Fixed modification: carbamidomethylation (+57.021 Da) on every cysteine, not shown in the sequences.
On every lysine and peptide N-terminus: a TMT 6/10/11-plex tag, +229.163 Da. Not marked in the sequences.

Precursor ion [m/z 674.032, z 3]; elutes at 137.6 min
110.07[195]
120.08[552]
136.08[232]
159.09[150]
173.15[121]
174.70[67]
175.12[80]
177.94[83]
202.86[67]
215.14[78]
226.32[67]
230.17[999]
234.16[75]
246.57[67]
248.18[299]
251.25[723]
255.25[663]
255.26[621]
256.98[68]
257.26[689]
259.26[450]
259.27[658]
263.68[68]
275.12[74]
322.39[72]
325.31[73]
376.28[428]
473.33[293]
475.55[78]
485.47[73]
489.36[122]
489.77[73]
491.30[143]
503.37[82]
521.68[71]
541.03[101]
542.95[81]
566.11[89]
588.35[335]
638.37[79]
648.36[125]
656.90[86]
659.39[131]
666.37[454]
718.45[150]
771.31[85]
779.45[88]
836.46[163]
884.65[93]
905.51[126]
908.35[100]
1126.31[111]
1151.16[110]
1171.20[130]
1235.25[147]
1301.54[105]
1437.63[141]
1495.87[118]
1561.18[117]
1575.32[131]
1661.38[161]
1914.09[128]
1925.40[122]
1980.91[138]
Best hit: SFTTIGSFQYAPDK (99%)
Monoisotopic mass: 2019.0719 Da; Explained intensity: 28%; Bond coverage: 6 of 13; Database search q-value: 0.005; Protein: Uncharacterized protein (MGAL_10B092382B, A0A8B6HP92); Residues whose order the peaks leave open: S1-T4, G6-Y10
Explained peaks:
110.07[195] "none"
120.08[552] "imm F"
136.08[232] "imm Y"
159.09[150] "none"
173.15[121] "none"
174.70[67] "none"
175.12[80] "none"
177.94[83] "none"
202.86[67] "none"
215.14[78] "none"
226.32[67] "none"
230.17[999] "cleaved tag"
234.16[75] "none"
246.57[67] "none"
248.18[299] "none"
251.25[723] "none"
255.25[663] "none"
255.26[621] "none"
256.98[68] "none"
257.26[689] "none"
259.26[450] "none"
259.27[658] "none"
263.68[68] "none"
275.12[74] "none"
322.39[72] "none"
325.31[73] "none"
376.28[428] "y1"
473.33[293] "none"
475.55[78] "none"
485.47[73] "none"
489.36[122] "none"
489.77[73] "none"
491.30[143] "y2"
503.37[82] "none"
521.68[71] "none"
541.03[101] "none"
542.95[81] "none"
566.11[89] "none"
588.35[335] "y3"
638.37[79] "a4"
648.36[125] "b4-H2O"
656.90[86] "none"
659.39[131] "y4"
666.37[454] "b4"
718.45[150] "none"
771.31[85] "none"
779.45[88] "b5"
836.46[163] "none"
884.65[93] "none"
905.51[126] "none"
908.35[100] "none"
1126.31[111] "none"
1151.16[110] "none"
1171.20[130] "none"
1235.25[147] "none"
1301.54[105] "none"
1437.63[141] "none"
1495.87[118] "none"
1561.18[117] "none"
1575.32[131] "none"
1661.38[161] "none"
1914.09[128] "none"
1925.40[122] "none"
1980.91[138] "none"

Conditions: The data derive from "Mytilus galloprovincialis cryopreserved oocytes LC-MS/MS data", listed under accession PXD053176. The sample is from Mytilus galloprovincialis. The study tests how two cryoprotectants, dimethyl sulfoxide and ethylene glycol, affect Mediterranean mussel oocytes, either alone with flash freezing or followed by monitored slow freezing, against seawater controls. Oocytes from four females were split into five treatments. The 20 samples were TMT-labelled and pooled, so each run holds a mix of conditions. Sample conditions: material: oocytes; multiplexed conditions: seawater control, DMSO 1.5 M, ethylene glycol 1.5 M, each cryoprotectant with flash freezing or monitored slow freezing; fraction: 6. The peptides come from proteins digested with trypsin. The mass spectrometer used for acquisition was LTQ Orbitrap Elite.